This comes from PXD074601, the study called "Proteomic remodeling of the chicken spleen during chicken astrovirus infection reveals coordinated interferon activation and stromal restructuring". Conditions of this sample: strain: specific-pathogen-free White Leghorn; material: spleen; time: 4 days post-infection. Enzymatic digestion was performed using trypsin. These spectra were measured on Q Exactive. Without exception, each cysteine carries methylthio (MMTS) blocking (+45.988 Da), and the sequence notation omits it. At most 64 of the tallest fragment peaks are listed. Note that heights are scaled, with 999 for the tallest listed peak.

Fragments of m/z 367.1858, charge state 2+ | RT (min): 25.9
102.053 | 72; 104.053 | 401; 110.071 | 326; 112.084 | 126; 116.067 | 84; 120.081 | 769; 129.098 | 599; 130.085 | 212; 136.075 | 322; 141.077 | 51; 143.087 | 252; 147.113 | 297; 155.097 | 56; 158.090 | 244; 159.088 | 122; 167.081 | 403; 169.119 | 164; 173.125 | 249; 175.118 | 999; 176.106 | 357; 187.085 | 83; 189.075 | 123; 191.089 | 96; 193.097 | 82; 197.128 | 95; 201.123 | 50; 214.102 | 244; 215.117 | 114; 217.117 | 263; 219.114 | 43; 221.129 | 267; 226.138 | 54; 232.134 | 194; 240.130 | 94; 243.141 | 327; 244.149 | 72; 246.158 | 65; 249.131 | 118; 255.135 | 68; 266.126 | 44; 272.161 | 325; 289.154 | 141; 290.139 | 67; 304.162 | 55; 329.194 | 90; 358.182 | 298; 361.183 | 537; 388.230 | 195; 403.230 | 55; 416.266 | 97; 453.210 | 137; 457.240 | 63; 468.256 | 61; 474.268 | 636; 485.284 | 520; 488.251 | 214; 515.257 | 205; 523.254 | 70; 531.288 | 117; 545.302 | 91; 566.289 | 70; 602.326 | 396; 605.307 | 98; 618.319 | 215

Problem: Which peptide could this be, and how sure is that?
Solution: MGAAIDR
Confidence: 0.98

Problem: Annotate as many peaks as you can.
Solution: 175.118 is y1 +R; 403.230 is y3 +ID; 474.268 is y4 +A; 545.302 is y5 +A; 602.326 is y6 +G; 158.090 is y1-NH3; 457.240 is y4-NH3; 358.182 is prec-H2O^2; 104.053 is M immonium

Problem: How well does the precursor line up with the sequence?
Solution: -2.5 ppm, based on a calculated m/z of 367.1867.